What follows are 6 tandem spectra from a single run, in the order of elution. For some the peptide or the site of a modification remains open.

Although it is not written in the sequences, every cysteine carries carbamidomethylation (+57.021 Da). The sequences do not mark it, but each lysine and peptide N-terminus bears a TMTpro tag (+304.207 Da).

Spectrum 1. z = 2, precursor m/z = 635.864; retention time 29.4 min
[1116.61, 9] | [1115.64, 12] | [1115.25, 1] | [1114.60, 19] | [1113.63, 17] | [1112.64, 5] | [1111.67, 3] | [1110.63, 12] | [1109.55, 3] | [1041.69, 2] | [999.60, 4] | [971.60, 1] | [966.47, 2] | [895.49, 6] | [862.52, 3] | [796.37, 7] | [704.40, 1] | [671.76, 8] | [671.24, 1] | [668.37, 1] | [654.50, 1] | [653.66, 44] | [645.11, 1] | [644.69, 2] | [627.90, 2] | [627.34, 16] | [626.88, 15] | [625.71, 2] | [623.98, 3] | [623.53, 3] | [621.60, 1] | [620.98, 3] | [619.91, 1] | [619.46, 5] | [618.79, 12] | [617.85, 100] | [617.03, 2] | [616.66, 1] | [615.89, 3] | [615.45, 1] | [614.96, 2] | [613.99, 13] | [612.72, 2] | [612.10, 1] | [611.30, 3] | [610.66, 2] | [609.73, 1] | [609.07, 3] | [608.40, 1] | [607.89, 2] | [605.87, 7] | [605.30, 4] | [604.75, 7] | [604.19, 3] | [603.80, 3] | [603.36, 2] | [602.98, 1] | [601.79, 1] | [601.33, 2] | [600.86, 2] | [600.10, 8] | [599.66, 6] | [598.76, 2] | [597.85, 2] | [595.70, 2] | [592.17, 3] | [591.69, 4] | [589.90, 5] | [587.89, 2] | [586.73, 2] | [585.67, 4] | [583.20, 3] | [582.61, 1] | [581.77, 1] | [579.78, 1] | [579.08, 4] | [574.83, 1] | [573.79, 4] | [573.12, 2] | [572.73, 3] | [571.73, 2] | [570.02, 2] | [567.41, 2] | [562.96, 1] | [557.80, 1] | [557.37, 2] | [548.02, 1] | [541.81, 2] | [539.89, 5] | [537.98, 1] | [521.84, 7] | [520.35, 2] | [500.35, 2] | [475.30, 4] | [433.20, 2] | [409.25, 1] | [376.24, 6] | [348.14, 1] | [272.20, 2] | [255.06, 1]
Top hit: AVQTGTHPR
How sure: low, 60%
Precursor neutral mass: 1269.713 Da
Assigned peaks: 376.24 = b1+ | 475.30 = b2+ | 567.41 = y5+ | 603.36 = b3+ | 626.88 = p-H2O++ | 796.37 = y7+ | 862.52 = b6+ | 895.49 = y8+ | 999.60 = b7+

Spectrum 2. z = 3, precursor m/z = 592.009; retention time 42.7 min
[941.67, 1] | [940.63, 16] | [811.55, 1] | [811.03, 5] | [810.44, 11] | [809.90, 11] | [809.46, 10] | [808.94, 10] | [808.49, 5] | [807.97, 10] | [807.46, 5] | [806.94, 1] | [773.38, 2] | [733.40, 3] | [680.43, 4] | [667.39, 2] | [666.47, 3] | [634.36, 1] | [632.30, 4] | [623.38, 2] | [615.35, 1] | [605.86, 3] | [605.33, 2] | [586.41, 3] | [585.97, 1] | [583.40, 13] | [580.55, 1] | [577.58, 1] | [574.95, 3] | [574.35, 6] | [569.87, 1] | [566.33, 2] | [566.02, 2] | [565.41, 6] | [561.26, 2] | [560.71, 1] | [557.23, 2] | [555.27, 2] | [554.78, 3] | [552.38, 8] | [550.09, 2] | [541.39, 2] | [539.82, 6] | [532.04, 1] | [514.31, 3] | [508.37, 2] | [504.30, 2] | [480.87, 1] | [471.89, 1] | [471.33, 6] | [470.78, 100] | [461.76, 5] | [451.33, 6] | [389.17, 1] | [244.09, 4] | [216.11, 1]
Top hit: RTAASGPYTGGK
How sure: moderate, 65%
Precursor neutral mass: 1773.005 Da
Assigned peaks: 451.33 = y1+ | 554.78 = b8++ | 565.41 = y3+ | 666.47 = y4+

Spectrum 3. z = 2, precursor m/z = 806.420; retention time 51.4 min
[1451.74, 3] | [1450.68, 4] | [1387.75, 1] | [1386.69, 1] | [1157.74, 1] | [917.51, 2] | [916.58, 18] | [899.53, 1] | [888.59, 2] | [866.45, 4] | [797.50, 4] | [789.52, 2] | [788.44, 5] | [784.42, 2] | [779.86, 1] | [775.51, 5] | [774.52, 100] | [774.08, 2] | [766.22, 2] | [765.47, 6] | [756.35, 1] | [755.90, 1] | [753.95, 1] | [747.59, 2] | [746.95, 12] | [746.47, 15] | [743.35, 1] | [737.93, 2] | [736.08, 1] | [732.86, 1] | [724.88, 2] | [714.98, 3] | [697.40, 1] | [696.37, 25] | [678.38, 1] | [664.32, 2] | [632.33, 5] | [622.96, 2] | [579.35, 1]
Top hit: ARVDGLPGSSM(ox)TT
How sure: high, 85%
Monoisotopic mass: 1610.8259 Da
Matched intensity: 34%
Taxon: Streptomyces formicae
Precursor neutral mass: 1610.825 Da
Termini: one end was not made by the enzyme
Assigned peaks: 696.37 = y7+ | 697.40 = y7+ isotope | 746.47 = b4+ | 746.95 = b12++ | 797.50 = p-H2O++ | 866.45 = y9+ | 888.59 = a6+ | 916.58 = b6+ | 917.51 = b6+ isotope

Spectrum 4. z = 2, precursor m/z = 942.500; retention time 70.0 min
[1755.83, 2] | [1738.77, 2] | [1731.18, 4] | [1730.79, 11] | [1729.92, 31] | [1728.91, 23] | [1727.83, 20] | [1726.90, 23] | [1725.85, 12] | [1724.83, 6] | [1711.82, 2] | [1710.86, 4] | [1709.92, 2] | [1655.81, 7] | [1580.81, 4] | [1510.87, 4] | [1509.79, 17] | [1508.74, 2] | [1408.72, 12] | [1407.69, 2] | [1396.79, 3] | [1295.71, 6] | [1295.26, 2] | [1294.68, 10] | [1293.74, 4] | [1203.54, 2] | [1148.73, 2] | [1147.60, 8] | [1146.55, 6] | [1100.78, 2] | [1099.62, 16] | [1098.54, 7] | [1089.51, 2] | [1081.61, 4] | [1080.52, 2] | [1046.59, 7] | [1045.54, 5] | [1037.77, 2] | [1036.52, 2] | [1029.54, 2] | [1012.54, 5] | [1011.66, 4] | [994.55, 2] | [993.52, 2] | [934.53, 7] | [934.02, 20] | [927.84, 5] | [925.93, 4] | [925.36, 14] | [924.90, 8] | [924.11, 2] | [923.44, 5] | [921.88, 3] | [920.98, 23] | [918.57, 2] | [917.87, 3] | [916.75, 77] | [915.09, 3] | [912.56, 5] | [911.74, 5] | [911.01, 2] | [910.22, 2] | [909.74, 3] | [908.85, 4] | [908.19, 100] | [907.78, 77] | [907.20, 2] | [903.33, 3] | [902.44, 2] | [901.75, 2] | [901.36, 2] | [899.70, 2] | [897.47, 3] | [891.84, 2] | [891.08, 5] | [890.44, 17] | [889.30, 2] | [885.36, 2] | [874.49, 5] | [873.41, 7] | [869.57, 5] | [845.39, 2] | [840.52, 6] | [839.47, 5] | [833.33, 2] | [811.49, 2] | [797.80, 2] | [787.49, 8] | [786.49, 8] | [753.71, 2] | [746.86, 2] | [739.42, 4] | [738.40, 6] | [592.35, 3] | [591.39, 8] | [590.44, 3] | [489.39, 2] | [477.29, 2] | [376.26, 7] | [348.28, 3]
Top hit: ATNFTTASPVTWQR
How sure: high, 90%
Monoisotopic mass: 1882.9862 Da
Matched intensity: 14%
Taxon: Streptomyces formicae
Precursor neutral mass: 1882.985 Da
Termini: one end was not made by the enzyme
Assigned peaks: 348.28 = a1+ | 376.26 = b1+ | 477.29 = b2+ | 590.44 = y4+ | 591.39 = b3+ | 592.35 = b3+ isotope | 738.40 = b4+ | 786.49 = y6+ | 839.47 = b5+ | 873.41 = y7+ | 912.56 = a6+ | 923.44 = b6-NH3+ | 993.52 = b7-H2O+ | 994.55 = b7-NH3+ | 1011.66 = b7+ | 1045.54 = y9+ | 1081.61 = b8-NH3+ | 1098.54 = b8+ | 1146.55 = y10+ | 1293.74 = y11+ | 1294.68 = b10+ | 1407.69 = y12+ | 1508.74 = y13+ | 1709.92 = b13+

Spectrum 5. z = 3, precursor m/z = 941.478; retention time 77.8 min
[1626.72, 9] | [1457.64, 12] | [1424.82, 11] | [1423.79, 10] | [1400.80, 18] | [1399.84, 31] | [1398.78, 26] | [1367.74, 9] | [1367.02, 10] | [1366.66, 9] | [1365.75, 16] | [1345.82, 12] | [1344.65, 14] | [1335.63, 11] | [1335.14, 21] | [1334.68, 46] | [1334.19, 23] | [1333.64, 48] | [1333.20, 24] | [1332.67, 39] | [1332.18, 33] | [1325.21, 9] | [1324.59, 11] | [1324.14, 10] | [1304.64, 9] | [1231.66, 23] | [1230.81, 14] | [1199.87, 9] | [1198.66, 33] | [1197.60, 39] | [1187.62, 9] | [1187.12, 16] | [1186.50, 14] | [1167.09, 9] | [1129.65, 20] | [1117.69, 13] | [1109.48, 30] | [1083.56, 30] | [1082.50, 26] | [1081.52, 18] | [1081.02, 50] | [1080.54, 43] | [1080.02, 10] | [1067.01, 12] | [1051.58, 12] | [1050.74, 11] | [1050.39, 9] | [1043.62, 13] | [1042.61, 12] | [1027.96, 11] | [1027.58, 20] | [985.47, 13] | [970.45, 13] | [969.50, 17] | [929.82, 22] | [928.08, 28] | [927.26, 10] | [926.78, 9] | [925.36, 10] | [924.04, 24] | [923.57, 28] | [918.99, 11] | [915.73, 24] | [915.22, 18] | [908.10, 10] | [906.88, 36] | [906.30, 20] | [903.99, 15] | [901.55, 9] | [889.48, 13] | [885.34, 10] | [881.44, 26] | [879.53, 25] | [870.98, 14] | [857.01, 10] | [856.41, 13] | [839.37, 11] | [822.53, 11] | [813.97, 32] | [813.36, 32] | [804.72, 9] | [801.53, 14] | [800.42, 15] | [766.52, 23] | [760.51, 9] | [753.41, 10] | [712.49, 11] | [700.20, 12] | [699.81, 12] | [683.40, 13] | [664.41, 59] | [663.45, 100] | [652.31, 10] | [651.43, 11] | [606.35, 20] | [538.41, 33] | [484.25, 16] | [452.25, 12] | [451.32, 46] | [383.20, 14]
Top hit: GEDYSLIDTTGPAFSYHPDK as its M+1 isotope
How sure: very high, 99%
Monoisotopic mass: 2820.4103 Da
Matched intensity: 21%
Taxon: Streptomyces formicae
Precursor neutral mass: 2821.412 Da (M+1 peak)
Assigned peaks: 451.32 = y1+ | 452.25 = y1+ isotope | 606.35 = b3+ | 663.45 = y3+ | 683.40 = y9++ | 800.42 = y4+ | 813.36 = b13++ or y12++ | 856.41 = b5+ | 927.26 = y14++ | 969.50 = b6+ | 970.45 = b6+ isotope | 1080.02 = b17++ | 1082.50 = b7+ | 1197.60 = y7+ or b8+ | 1230.81 = y19++ | 1365.75 = y9+ | 1366.66 = y9+ isotope

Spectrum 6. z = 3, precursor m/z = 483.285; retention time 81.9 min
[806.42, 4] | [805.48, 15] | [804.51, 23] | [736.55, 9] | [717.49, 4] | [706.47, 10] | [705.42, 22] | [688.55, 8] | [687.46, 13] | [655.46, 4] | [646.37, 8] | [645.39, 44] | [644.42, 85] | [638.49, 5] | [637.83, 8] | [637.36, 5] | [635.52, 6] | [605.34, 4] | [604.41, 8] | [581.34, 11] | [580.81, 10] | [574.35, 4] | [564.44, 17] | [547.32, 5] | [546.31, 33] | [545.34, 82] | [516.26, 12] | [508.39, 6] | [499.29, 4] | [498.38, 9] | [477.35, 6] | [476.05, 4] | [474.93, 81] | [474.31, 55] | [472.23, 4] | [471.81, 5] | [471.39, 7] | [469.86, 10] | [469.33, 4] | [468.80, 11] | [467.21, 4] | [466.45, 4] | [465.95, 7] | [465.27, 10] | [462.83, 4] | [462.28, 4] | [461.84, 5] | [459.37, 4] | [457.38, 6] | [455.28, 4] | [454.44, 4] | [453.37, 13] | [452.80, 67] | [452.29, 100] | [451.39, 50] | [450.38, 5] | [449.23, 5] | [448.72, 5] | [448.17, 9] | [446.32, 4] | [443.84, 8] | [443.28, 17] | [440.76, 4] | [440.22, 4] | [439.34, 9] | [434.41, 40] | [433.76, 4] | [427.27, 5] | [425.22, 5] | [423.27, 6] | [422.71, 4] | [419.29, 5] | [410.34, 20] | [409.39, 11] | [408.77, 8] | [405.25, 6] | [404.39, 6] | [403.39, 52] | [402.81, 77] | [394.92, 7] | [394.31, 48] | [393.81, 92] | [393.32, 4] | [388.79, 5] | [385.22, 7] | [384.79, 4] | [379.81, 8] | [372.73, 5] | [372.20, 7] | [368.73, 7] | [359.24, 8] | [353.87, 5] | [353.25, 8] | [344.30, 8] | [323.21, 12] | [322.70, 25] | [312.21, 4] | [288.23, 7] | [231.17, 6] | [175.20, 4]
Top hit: VAETVVADALR
How sure: very high, 99%
Monoisotopic mass: 1446.8367 Da
Matched intensity: 46%
Taxon: Streptomyces formicae
Precursor neutral mass: 1446.833 Da
Termini: one end was not made by the enzyme
Assigned peaks: 175.20 = y1+ | 288.23 = y2+ | 322.70 = y6++ | 359.24 = y3+ | 393.81 = b5-H2O++ | 402.81 = b5++ | 443.28 = b6-H2O++ | 452.29 = b6++ | 474.31 = y4+ | 545.34 = y5+ or b8++ | 580.81 = b9++ | 604.41 = b3+ | 605.34 = b3+ isotope | 644.42 = y6+ | 645.39 = y6+ isotope | 687.46 = b4-H2O+ | 688.55 = b4-H2O+ isotope | 705.42 = b4+ | 706.47 = b4+ isotope | 804.51 = b5+ | 805.48 = b5+ isotope

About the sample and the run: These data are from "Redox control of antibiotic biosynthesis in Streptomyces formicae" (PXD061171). Source species: Streptomyces formicae. The sample: material: whole-cell biomass; medium: SFM agar; time: 5 days growth. For digestion, trypsin was used. The mass spectrometer used was Orbitrap Eclipse, with CID as the fragmentation method. Fragment masses are of low resolution, good to about 0.5 m/z.